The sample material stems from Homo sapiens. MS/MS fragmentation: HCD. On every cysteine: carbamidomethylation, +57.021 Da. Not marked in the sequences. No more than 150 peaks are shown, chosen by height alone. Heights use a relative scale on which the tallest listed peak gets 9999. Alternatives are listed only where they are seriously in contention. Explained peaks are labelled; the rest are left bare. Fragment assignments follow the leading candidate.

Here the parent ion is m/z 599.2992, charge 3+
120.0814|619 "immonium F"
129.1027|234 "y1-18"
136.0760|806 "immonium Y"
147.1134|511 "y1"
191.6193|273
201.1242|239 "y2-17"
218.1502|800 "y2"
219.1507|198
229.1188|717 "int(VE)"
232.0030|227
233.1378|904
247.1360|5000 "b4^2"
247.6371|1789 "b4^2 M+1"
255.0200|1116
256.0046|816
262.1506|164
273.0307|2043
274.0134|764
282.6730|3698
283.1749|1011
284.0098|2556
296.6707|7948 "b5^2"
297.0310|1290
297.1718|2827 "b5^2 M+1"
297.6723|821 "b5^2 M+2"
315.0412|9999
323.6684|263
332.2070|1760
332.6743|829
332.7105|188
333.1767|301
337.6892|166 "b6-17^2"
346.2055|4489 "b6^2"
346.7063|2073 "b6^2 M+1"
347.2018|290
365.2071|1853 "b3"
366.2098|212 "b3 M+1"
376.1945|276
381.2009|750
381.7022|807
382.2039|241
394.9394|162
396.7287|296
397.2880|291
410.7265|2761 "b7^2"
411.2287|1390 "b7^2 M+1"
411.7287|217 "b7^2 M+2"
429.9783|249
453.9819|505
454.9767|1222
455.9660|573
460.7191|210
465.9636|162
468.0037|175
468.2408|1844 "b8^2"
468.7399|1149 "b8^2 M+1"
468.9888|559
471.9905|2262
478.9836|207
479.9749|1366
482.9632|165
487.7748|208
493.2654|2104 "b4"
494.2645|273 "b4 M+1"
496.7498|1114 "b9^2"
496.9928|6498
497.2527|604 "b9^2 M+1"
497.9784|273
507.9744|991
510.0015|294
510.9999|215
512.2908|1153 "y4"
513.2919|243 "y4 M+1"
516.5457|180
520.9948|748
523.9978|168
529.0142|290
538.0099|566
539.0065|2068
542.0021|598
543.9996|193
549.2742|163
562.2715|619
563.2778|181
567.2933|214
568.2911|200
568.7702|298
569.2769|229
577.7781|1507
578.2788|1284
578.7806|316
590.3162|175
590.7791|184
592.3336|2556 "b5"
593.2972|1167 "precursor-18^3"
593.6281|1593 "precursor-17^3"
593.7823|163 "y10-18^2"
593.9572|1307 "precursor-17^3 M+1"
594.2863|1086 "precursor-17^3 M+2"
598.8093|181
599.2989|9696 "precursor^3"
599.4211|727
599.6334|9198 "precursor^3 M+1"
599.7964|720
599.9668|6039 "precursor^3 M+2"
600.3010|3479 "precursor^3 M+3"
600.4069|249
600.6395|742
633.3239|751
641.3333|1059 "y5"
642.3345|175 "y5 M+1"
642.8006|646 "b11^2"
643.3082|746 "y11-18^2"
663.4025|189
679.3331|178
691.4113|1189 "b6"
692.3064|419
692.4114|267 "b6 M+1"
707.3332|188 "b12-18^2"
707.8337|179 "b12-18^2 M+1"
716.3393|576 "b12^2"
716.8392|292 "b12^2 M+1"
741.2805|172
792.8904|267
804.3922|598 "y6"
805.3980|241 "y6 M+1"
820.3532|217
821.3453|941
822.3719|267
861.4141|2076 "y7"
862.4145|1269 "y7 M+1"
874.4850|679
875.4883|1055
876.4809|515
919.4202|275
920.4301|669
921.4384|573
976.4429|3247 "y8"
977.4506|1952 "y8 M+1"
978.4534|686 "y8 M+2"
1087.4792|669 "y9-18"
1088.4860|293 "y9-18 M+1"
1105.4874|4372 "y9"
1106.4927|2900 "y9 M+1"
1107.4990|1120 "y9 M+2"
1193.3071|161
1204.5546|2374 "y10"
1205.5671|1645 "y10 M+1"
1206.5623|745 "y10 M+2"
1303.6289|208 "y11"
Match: RAHQVVEDGYEFFAK
Reliability: very strong
Other candidates: n/a
Elemental formula: C82H118N22O24; Theoretical neutral mass: 1794.8689 Da; Backbone bonds with an ion: 12 of 14